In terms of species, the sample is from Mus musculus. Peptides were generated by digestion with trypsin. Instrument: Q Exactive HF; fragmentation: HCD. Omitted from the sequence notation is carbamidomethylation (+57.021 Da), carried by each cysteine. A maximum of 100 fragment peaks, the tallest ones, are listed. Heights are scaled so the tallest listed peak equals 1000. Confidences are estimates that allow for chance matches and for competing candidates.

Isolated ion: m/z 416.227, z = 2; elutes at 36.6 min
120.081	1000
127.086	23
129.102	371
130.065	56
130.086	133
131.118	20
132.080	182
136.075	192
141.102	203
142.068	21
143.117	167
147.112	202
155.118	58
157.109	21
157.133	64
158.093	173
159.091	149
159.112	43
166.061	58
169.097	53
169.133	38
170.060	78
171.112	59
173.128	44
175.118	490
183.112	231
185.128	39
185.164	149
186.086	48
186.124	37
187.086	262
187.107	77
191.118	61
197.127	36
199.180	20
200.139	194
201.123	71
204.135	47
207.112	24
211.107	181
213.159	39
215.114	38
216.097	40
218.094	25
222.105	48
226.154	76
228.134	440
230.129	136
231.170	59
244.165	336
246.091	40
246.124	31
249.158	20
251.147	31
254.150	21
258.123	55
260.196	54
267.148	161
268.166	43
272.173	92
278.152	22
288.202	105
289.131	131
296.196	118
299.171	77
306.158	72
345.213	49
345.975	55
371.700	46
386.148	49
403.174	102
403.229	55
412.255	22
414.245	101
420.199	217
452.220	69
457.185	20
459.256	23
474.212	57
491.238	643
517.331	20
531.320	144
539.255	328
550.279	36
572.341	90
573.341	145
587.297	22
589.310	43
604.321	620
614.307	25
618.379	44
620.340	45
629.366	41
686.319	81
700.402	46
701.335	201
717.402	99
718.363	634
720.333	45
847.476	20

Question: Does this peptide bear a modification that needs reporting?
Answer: No reportable modification.

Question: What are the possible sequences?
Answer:
#1 INIANMR | 0.99

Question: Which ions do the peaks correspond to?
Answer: 157.109: y1-H2O, 158.093: y1-NH3, 175.118: y1, 200.139: a2, 211.107: b2-NH3, 228.134: b2, 246.124: y4++, 289.131: y2-NH3, 299.171: NIA internal, 306.158: y2, 403.174: y3-NH3, 412.255: b4, 420.199: y3, 474.212: y4-NH3, 491.238: y4, 587.297: y5-NH3, 604.321: y5, 701.335: y6-NH3, 718.363: y6

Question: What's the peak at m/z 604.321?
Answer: mz=604.321; ion=y5; description=the last 5 residues (IANMR), charge 1+

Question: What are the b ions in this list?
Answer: b2 and b4.

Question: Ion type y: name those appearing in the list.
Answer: y1, y2, y3, y4, y5 and y6.